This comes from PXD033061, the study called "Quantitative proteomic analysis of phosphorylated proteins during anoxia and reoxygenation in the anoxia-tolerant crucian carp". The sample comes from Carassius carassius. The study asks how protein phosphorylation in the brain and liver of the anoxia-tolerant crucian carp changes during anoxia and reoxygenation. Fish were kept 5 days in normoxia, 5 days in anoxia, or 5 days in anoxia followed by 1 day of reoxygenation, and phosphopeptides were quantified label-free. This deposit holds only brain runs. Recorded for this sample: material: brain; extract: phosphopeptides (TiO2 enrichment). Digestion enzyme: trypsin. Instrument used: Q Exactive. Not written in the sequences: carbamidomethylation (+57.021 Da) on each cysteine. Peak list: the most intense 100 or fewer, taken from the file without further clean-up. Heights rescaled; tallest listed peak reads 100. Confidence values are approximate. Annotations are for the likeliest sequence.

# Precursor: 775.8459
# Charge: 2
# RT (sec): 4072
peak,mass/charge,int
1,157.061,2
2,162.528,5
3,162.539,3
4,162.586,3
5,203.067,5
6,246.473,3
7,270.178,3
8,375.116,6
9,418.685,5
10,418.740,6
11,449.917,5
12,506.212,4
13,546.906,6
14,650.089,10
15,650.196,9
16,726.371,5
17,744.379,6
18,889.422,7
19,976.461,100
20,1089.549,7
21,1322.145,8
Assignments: 976.461 = y(8), 889.422 = y(7), 1089.549 = y(9), 375.116 = b(4), 726.371 = y(6), 203.067 = b(2)
Top candidate: SDGDSISYEYSSLK 0.90
Modified residues: none; Chemical formula: C66H99N15O28; Precursor error: -0.7 ppm; Cleavages seen: 6 of 13; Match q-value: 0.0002; Neutral mass: 1549.677 Da; Residues whose order the peaks leave open: S1-D2, G3-D4, E9-K14